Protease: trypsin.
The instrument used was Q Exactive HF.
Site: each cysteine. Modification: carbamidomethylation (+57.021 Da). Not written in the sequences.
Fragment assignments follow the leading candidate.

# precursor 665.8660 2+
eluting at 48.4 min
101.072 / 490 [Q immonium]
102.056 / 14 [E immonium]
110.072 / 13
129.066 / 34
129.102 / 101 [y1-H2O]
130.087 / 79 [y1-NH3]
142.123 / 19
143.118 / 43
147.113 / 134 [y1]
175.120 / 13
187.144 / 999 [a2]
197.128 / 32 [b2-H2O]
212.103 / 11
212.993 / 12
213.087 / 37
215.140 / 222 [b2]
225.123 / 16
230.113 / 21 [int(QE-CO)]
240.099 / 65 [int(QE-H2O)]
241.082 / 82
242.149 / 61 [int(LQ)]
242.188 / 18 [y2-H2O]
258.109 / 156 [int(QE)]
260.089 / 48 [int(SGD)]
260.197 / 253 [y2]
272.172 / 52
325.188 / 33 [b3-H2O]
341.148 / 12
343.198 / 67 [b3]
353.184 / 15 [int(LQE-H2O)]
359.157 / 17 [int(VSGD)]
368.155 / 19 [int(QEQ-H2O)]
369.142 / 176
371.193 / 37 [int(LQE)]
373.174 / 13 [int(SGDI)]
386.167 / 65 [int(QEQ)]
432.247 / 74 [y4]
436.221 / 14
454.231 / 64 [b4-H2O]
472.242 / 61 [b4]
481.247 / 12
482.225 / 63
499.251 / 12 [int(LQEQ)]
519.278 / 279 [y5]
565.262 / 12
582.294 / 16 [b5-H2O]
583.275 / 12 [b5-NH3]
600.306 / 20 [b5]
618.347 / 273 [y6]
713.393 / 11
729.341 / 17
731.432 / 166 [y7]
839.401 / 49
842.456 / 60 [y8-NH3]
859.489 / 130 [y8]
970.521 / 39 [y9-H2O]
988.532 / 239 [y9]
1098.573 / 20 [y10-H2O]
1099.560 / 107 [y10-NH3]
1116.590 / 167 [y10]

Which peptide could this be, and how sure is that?
1) TLQEQIVSGDIK, 99%

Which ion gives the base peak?
Assignment for m/z 187.144: a2, i.e. the first 2 residues (TL), charge 1+, minus CO.

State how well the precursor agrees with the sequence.
Error in ppm: +2.6 (calculated m/z 665.8643).

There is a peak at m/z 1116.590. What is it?
m/z 1116.590 is due to y10, that is, the last 10 residues (QEQIVSGDIK), charge 1+.